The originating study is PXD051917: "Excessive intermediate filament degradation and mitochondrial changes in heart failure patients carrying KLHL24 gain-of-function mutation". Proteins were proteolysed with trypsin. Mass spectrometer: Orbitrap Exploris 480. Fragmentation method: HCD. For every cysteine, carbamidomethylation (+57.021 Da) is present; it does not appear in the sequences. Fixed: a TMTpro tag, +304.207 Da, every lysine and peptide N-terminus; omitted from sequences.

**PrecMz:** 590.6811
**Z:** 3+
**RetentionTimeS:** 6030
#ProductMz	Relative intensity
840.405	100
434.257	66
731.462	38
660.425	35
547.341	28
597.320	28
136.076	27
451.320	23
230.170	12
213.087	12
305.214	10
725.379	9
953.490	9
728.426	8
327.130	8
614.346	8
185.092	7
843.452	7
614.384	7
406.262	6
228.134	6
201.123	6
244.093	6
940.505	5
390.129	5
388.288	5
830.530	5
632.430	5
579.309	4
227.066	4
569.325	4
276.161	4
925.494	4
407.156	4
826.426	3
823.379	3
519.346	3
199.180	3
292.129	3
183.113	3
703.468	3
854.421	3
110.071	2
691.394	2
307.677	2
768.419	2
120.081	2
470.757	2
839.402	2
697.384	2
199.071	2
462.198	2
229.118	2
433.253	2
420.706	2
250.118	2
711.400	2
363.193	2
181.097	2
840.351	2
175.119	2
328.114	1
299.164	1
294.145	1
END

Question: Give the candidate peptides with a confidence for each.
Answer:
  ELLAVPDNYK (0.99)

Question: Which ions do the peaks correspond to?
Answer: 136.076 Y immonium | 185.092 int(PD-CO) | 213.087 int(PD) | 305.214 cleaved tag | 327.130 int(PDN) | 406.262 a1 | 434.257 b1 | 451.320 y1 | 470.757 y5^2 | 519.346 a2 | 547.341 b2 | 614.384 y2 | 632.430 a3 | 660.425 b3 | 703.468 a4 | 711.400 y3-NH3 | 728.426 y3 | 731.462 b4 | 826.426 y4-NH3 | 830.530 b5 | 843.452 y4 | 940.505 y5